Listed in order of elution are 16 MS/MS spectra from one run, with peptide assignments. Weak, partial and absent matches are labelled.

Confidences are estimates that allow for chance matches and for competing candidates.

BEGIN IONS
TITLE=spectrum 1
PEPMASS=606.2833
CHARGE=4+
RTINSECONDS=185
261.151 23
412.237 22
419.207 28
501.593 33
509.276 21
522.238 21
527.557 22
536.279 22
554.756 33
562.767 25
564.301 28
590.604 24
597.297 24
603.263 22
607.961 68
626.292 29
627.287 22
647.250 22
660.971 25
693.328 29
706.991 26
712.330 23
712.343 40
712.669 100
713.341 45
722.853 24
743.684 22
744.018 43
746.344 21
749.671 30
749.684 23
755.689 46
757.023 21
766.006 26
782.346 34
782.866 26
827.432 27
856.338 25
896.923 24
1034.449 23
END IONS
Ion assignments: [(261.151, "y2"), (554.756, "y9++"), (660.971, "y17+++"), (693.328, "y18+++"), (712.330, "y19+++"), (713.341, "b14-H2O++"), (746.344, "y6-H2O"), (782.346, "y13++"), (896.923, "y15++")]
Match: SAEGPSTTKPDDKEQSKEMN[Deamidated]NK
Confidence: about even, 45%
Runners-up: SAEGPSTTKPDDKEQSKEMNN[Deamidated]K [less likely, 10%]
The site of the modification is ambiguous.

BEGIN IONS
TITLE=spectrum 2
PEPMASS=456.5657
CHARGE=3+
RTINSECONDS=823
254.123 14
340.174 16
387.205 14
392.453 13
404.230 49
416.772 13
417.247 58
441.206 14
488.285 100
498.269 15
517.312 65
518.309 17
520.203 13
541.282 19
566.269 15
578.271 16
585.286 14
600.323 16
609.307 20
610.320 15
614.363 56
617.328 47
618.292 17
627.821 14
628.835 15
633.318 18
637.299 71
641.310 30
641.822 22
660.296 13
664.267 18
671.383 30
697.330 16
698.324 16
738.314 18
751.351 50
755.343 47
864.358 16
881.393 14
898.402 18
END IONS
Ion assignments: [(340.174, "b3"), (417.247, "y3"), (488.285, "y4"), (566.269, "b5"), (617.328, "y5"), (751.351, "b7")]
Match: NS[Dehydrated]RPEANEALER
Confidence: more likely than not, 75%
Runners-up: NSRPE[Dehydrated]ANEALER [less likely, 10%]
The site of the modification is ambiguous.
Species: Homo sapiens

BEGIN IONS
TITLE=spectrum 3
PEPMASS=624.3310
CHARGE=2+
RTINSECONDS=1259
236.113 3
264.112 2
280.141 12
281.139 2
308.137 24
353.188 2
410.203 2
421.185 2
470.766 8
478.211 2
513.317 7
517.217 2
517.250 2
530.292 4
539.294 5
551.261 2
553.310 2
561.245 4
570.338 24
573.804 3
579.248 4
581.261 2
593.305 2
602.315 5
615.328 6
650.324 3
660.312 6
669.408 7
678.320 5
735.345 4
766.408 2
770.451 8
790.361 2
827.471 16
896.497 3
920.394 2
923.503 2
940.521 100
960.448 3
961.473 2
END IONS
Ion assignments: [(421.185, "b4"), (478.211, "b5"), (513.317, "y5"), (551.261, "a6"), (553.310, "y6-NH3"), (561.245, "b6-H2O"), (570.338, "y6"), (579.248, "b6"), (615.328, "p-H2O++"), (650.324, "a7"), (660.312, "b7-H2O"), (669.408, "y7"), (678.320, "b7"), (735.345, "b8"), (770.451, "y8"), (827.471, "y9"), (960.448, "b11")]
Match: [Formyl]-TGHPGTVGPAGIR
Confidence: less likely, 25%
Runners-up: T[Formyl]GHPGTVGPAGIR [less likely, 10%]
The site of the modification is ambiguous.

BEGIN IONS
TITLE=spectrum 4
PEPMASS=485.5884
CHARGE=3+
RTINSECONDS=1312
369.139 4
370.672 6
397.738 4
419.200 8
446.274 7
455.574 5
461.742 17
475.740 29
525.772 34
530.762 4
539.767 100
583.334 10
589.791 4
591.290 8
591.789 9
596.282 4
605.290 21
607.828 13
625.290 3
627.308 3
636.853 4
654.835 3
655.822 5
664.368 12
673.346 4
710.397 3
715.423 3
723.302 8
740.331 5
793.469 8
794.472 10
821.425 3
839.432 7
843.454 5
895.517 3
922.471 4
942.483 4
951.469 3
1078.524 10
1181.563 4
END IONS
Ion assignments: [(369.139, "b3-H2O"), (370.672, "b6++"), (419.200, "b7++"), (475.740, "b8++"), (530.762, "b9-H2O++"), (539.767, "b9++"), (596.282, "b10-H2O++"), (605.290, "b10++"), (654.835, "b11++"), (715.423, "y6"), (723.302, "b6-NH3"), (740.331, "b6"), (1078.524, "b9")]
Match: QEES[Dehydrated]QRPIQMVK
Confidence: less likely, 30%
Runners-up: QE[Dehydrated]ESQRPIQMVK [less likely, 30%]; QEE[Dehydrated]SQRPIQMVK [less likely, 30%]
The site of the modification is ambiguous.
Species: Homo sapiens

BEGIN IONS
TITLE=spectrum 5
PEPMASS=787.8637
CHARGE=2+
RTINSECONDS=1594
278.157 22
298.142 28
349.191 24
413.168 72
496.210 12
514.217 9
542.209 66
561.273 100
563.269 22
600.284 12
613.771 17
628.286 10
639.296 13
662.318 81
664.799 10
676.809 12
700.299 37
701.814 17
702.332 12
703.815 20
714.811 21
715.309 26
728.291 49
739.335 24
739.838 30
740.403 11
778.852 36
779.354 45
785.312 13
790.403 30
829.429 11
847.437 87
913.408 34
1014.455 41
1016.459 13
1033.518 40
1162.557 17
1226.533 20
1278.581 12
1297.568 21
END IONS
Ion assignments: [(278.157, "y2"), (298.142, "b3"), (349.191, "y3"), (413.168, "b4"), (514.217, "a5"), (542.209, "b5"), (561.273, "y5"), (613.771, "b11++"), (639.296, "y11++"), (662.318, "y6"), (700.299, "a6"), (703.815, "y12++"), (714.811, "b13++"), (715.309, "b13++ isotope"), (728.291, "b6"), (739.335, "y13++"), (739.838, "y13++ isotope"), (778.852, "p-H2O++"), (779.354, "p-NH3++"), (785.312, "b7"), (829.429, "y8-H2O"), (847.437, "y8"), (913.408, "b8"), (1014.455, "b9"), (1033.518, "y9"), (1162.557, "y10"), (1226.533, "b11"), (1297.568, "b12")]
Match: PAEDEWGKTPDAMK
Confidence: almost certain, 99%
Runners-up: n/a
PTMs: none | Calculated monoisotopic mass: 1573.7083 Da | Species: Homo sapiens

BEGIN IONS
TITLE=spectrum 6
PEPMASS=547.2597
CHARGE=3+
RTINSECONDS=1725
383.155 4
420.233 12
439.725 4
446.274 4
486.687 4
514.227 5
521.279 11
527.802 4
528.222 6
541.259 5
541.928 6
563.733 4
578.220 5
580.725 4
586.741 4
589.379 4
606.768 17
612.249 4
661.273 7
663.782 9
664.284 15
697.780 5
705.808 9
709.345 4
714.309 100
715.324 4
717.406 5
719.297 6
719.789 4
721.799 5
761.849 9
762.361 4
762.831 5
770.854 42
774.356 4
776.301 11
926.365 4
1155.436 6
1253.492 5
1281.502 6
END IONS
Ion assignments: [(420.233, "y3"), (521.279, "y4"), (541.259, "p-H2O+++"), (606.768, "y9++"), (663.782, "y10++"), (705.808, "y11-NH3++"), (714.309, "y11++"), (761.849, "y12-H2O++"), (770.854, "y12++")]
Match: VLTNC[Propionamide]RDDMTC[Propionamide]VK
Confidence: almost certain, 99%
Runners-up: n/a
PTMs: propionamide on C5 and propionamide on C11 | Calculated monoisotopic mass: 1638.7528 Da | Species: Homo sapiens

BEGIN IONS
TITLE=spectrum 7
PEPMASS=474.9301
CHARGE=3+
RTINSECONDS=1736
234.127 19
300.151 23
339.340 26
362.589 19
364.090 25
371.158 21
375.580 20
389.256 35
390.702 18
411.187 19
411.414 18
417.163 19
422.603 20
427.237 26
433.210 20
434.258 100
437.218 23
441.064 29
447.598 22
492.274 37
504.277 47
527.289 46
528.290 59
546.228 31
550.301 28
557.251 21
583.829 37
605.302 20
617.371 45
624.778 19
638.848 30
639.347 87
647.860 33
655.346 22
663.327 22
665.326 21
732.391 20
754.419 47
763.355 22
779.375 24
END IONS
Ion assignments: [(389.256, "y3"), (434.258, "y7++"), (437.218, "internal ADLH"), (504.277, "y4"), (527.289, "y9++"), (583.829, "y10++"), (617.371, "y5"), (638.848, "b12++"), (639.347, "y11-NH3++"), (647.860, "y11++"), (754.419, "y6")]
Match: GAQLADLHLDNKK
Confidence: almost certain, 99%
Runners-up: n/a
PTMs: none | Calculated monoisotopic mass: 1421.7627 Da | Species: Homo sapiens

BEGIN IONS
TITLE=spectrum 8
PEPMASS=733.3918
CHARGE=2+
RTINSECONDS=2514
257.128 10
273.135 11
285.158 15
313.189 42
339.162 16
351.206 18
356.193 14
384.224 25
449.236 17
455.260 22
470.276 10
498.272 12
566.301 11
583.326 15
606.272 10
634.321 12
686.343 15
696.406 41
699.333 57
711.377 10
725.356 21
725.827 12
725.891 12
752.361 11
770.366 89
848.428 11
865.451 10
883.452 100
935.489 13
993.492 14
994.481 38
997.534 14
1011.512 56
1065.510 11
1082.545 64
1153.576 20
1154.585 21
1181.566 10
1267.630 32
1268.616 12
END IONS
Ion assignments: [(285.158, "internal VNA"), (313.189, "b3"), (356.193, "internal VNAA"), (384.224, "b4"), (449.236, "y4"), (455.260, "b5"), (566.301, "b6-NH3"), (583.326, "b6"), (634.321, "y12++"), (696.406, "b7"), (699.333, "y6"), (752.361, "y7-H2O"), (770.366, "y7"), (865.451, "y8-H2O"), (883.452, "y8"), (993.492, "y9-H2O"), (994.481, "y9-NH3"), (1011.512, "y9"), (1065.510, "y10-NH3"), (1082.545, "y10"), (1153.576, "y11"), (1154.585, "y11 isotope"), (1267.630, "y12")]
Match: VVNAAQLASYSQSK
Confidence: almost certain, 99%
Runners-up: n/a
PTMs: none | Calculated monoisotopic mass: 1464.7573 Da | Species: Homo sapiens

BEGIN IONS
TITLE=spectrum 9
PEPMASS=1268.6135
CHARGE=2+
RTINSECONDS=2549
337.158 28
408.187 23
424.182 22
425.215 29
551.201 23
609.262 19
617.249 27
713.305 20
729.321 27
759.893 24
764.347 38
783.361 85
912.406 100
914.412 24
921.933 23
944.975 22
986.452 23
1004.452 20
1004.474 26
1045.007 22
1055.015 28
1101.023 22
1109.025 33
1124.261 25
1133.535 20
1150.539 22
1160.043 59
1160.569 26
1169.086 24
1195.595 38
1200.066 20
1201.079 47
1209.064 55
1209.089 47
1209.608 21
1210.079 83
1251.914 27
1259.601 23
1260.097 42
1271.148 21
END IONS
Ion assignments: [(408.187, "b5-NH3"), (425.215, "b5"), (764.347, "y7"), (783.361, "b9"), (912.406, "b10"), (986.452, "y10-NH3"), (1045.007, "b22++"), (1109.025, "b23++"), (1150.539, "b24-H2O++"), (1160.043, "y24-H2O++"), (1160.569, "y24-NH3++"), (1169.086, "y24++"), (1200.066, "b25-H2O++"), (1209.089, "b25++"), (1259.601, "p-H2O++"), (1260.097, "p-NH3++")]
Match: AQGPAASAEEPKPVEAPAANSDQTVT
Confidence: more likely than not, 70%
Runners-up: n/a

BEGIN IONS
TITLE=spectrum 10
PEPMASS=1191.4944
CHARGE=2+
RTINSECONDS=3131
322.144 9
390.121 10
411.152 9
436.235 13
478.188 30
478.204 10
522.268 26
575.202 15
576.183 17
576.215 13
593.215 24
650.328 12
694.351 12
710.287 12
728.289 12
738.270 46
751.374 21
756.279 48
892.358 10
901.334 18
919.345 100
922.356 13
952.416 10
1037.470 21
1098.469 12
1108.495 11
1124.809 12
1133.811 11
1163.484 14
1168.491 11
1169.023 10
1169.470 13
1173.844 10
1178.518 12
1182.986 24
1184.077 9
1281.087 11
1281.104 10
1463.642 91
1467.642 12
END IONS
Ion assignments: [(322.144, "a3"), (478.188, "b4"), (522.268, "y4"), (575.202, "b5-H2O"), (576.183, "b5-NH3"), (593.215, "b5"), (650.328, "y6"), (728.289, "a6"), (738.270, "b6-H2O"), (751.374, "y7"), (756.279, "b6"), (901.334, "b7-H2O"), (919.345, "b7"), (1037.470, "y10"), (1098.469, "y19++"), (1108.495, "y11"), (1182.986, "p-NH3++"), (1463.642, "y14")]
Match: EGYQDYYPEEAN[Deamidated]GNTGASPYR
Confidence: more likely than not, 70%
Runners-up: EGYQDYYPEEANGN[Deamidated]TGASPYR [less likely, 25%]
The site of the modification is ambiguous.
Species: Homo sapiens

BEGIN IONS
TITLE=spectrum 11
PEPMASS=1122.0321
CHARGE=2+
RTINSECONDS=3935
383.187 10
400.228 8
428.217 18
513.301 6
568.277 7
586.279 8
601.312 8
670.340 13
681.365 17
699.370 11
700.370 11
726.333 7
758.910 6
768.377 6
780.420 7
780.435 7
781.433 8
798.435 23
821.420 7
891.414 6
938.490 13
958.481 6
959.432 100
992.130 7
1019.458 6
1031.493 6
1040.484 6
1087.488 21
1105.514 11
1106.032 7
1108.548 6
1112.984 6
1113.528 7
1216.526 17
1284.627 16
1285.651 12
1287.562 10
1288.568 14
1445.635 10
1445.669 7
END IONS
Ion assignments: [(428.217, "b5"), (568.277, "b7-H2O"), (586.279, "b7"), (681.365, "b8-H2O"), (699.370, "b8"), (780.420, "b9-H2O"), (798.435, "b9"), (938.490, "b11-H2O"), (959.432, "y9"), (1087.488, "y11"), (1113.528, "p-NH3++"), (1216.526, "y12"), (1284.627, "b15"), (1287.562, "y13"), (1288.568, "y13 isotope"), (1445.635, "y15")]
Match: ADAAVGTLVSAAEGAPGEEAEAEK
Confidence: highly likely, 90%
Runners-up: n/a
PTMs: none | Calculated monoisotopic mass: 2242.0601 Da | Species: Homo sapiens

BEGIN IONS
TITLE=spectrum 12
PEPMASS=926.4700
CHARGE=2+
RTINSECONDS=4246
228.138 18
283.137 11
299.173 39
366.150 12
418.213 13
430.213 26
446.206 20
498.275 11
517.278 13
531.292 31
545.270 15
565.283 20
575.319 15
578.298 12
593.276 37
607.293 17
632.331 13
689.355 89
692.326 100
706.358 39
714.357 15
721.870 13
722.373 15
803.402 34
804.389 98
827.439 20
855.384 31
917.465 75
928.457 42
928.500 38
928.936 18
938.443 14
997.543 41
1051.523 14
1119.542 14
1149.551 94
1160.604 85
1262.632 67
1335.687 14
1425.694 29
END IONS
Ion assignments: [(283.137, "internal PAN"), (299.173, "internal GQL"), (446.206, "internal YPAN"), (545.270, "internal PANYV"), (692.326, "y6"), (714.357, "b7"), (721.870, "b14++"), (722.373, "b14++ isotope"), (803.402, "b15++"), (827.439, "b8"), (855.384, "y7"), (917.465, "p-H2O++"), (997.543, "b10"), (1160.604, "b11"), (1425.694, "b14-NH3")]
Match: GRLDSGQLGLYPANYVE
Confidence: highly likely, 90%
Runners-up: n/a
PTMs: none | Calculated monoisotopic mass: 1850.9163 Da | Species: Homo sapiens

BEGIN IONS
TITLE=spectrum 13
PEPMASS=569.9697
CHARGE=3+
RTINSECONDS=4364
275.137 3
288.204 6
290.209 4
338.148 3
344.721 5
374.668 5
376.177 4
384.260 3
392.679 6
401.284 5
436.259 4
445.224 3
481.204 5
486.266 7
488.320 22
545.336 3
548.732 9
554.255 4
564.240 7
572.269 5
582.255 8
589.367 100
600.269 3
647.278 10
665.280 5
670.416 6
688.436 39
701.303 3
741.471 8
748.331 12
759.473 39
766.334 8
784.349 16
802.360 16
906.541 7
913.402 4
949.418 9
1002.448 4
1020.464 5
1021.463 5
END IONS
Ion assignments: [(288.204, "y2"), (344.721, "y6++"), (384.260, "y3-NH3"), (401.284, "y3"), (481.204, "b5-H2O"), (488.320, "y4"), (572.269, "a6"), (582.255, "b6-H2O"), (589.367, "y5"), (600.269, "b6"), (688.436, "y6"), (759.473, "y7"), (784.349, "b8-H2O"), (802.360, "b8"), (906.541, "y8"), (949.418, "b9"), (1002.448, "b10-H2O"), (1020.464, "b10"), (1021.463, "b10 isotope")]
Match: EPSQGTTTFAVTSILR
Confidence: almost certain, 99%
Runners-up: n/a
PTMs: none | Calculated monoisotopic mass: 1706.8839 Da | Species: Homo sapiens

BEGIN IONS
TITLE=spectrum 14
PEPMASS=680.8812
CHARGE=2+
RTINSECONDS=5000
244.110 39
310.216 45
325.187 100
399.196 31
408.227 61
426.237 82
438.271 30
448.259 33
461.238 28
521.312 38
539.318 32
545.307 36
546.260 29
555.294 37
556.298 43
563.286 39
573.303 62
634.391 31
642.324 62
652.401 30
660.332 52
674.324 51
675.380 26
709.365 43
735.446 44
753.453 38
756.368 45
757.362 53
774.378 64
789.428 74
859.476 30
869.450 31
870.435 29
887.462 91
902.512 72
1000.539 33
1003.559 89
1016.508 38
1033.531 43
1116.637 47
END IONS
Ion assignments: [(310.216, "b3-H2O"), (461.238, "y4"), (634.391, "b6-H2O"), (652.401, "b6"), (709.365, "y6"), (735.446, "b7-H2O"), (753.453, "b7"), (1016.508, "y9-NH3"), (1033.531, "y9")]
Match: ITIPVQTFSNLQ
Confidence: highly likely, 85%
Runners-up: GWLTINNIGIMK via the M+1 peak [less likely, 5%]
Different peptides fit this precursor.
PTMs: none | Calculated monoisotopic mass: 1359.7398 Da | Species: Homo sapiens

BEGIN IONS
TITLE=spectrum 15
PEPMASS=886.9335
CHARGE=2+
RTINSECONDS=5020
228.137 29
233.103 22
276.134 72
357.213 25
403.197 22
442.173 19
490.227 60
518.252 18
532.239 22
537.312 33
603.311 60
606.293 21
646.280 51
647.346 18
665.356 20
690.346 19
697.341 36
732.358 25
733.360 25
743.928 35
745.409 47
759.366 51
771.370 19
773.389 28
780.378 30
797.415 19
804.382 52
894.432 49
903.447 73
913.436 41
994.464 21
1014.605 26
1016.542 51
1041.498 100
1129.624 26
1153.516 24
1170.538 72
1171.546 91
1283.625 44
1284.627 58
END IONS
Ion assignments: [(357.213, "y3-NH3"), (490.227, "b4"), (537.312, "y4"), (603.311, "b5"), (665.356, "y6"), (697.341, "y12-H2O++"), (732.358, "b6"), (771.370, "y13-NH3++"), (780.378, "y7"), (894.432, "y8"), (1041.498, "y9"), (1153.516, "y10-NH3"), (1170.538, "y10"), (1171.546, "y10 isotope"), (1283.625, "y11"), (1284.627, "y11 isotope")]
Match: DVFQLEFNDGAYNIK
Confidence: almost certain, 99%
Runners-up: n/a
PTMs: none | Calculated monoisotopic mass: 1771.8417 Da | Species: Homo sapiens

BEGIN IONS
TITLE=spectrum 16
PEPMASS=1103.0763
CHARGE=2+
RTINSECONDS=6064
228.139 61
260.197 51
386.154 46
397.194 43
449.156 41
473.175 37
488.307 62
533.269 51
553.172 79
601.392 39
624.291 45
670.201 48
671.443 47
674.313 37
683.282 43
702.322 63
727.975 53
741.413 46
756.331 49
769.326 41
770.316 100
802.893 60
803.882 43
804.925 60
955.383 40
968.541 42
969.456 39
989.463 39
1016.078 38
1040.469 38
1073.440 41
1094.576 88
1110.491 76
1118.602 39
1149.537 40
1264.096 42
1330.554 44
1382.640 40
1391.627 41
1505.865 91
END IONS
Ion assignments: [(260.197, "y2"), (386.154, "b3"), (473.175, "b4"), (488.307, "y4"), (601.392, "y5"), (683.282, "b6-NH3"), (769.326, "b7-H2O"), (770.316, "b7-NH3"), (969.456, "b9-H2O"), (1016.078, "y19++"), (1094.576, "p-NH3++"), (1505.865, "y14")]
Match: C[Propionamide]PNSNLSLSSGFLNVLEVLK
Confidence: highly likely, 85%
Runners-up: n/a
PTMs: propionamide on C1 | Calculated monoisotopic mass: 2204.1511 Da | Species: Homo sapiens

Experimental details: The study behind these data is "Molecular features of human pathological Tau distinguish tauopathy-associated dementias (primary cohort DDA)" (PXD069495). The analysed material came from Homo sapiens. Pathological Tau was isolated from post-mortem brains of people with different tauopathies (Alzheimer disease, familial AD, chronic traumatic encephalopathy, corticobasal degeneration, Pick's disease, progressive supranuclear palsy, dementia with Lewy bodies) and healthy controls to map disease-specific post-translational modifications. This subset holds data-dependent acquisition runs of sarkosyl-insoluble Tau fractions from Alzheimer disease and chronic traumatic encephalopathy cases. Sample conditions: material: cerebral cortex; clinical group: Alzheimer disease; extract: sarkosyl-insoluble fraction. The digest was prepared with trypsin. The experiment used timsTOF Pro as its mass spectrometer.